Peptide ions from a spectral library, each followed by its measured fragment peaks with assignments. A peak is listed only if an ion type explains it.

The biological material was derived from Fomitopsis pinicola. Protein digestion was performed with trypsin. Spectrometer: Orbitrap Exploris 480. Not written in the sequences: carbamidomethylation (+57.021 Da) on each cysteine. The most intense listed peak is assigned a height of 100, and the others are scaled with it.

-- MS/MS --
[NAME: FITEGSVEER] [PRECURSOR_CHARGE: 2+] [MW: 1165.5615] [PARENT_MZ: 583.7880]
# mass	I(rel) %	annotation
120.080	69	immonium F
175.120	34	y1
233.166	63	a2
261.160	16	b2
304.163	16	y2
619.303	15	y5
676.327	48	y6
805.363	16	y7
906.416	100	y8
Probability correct: 0.99

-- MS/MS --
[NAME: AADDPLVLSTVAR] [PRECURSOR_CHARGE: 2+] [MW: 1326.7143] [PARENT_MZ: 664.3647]
# mass	I(rel) %	annotation
143.082	46	b2
175.118	21	y1
533.301	45	y5
646.387	69	y6
745.464	46	y7
858.534	26	y8
955.600	100	y9
1070.613	27	y10
Probability correct: 0.99